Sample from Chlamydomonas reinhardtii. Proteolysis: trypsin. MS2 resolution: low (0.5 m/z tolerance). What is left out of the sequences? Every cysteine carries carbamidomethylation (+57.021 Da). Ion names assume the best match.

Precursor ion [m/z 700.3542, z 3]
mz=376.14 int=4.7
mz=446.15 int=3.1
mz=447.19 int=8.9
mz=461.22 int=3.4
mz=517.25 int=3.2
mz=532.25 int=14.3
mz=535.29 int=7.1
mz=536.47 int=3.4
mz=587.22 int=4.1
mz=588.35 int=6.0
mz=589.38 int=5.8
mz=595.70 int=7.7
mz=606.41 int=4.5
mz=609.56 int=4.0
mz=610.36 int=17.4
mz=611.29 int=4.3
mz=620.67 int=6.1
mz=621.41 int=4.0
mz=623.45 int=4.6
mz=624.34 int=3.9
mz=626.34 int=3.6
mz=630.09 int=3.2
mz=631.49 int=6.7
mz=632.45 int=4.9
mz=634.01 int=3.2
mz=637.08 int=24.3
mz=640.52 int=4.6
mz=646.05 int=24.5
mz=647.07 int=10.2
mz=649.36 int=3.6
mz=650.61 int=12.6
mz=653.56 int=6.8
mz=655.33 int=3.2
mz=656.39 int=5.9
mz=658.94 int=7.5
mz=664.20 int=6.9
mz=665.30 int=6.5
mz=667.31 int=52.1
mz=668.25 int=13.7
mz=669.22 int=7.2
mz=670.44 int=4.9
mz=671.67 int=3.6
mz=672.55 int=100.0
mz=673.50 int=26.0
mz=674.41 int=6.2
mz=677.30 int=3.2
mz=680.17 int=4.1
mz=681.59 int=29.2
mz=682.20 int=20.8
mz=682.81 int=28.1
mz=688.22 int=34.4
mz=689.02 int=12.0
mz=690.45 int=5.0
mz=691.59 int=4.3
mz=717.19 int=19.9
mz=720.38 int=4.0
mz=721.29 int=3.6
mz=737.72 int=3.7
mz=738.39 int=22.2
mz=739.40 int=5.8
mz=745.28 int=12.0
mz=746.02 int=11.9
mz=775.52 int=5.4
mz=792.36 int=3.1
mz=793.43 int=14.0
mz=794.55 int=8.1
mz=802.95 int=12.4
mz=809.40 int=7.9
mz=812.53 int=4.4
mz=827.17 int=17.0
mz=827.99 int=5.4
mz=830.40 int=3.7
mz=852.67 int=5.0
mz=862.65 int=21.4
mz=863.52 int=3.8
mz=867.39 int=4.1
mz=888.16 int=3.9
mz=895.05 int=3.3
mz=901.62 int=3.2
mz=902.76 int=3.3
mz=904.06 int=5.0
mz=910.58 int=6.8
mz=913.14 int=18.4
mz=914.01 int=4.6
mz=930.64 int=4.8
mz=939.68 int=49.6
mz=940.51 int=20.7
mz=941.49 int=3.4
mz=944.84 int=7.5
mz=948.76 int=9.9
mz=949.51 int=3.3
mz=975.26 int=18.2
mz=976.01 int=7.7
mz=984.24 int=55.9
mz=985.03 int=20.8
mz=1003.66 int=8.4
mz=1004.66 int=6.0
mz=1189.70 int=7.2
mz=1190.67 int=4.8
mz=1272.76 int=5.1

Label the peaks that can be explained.
y4 (376.14), y5 (447.19), y6 (610.36), y7 (667.31), y8 (738.39), y9 (809.40), b4 (461.22), b5 (532.25), b8 (793.43), b10 (1003.66), b11 (1189.70), b12++ (646.05), b13++ (681.59), b14++ (717.19), b15++ (745.28), b16++ (827.17), b17++ (862.65), b18++ (913.14), b19++ (948.76), b20++ (984.24), y8-H2O (720.38), b12-H2O++ (637.08), b13-H2O++ (672.55), b19-H2O++ (939.68), b20-H2O++ (975.26), y6 isotope (611.29), y7 isotope (668.25), y8 isotope (739.40), b8 isotope (794.55), b10 isotope (1004.66), b11 isotope (1190.67)

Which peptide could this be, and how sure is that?
LYALAGGFPLWTAAGYATAAN
How sure: 0.99

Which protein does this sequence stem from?
Uncharacterized protein (CHLRE_01g028850v5, A8HQC6), residues 156 to 176.

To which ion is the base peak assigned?
The ion b13-H2O++ gives the peak at m/z 672.55; it corresponds to the first 13 residues (LYALAGGFPLWTA), charge 2+ after loss of water.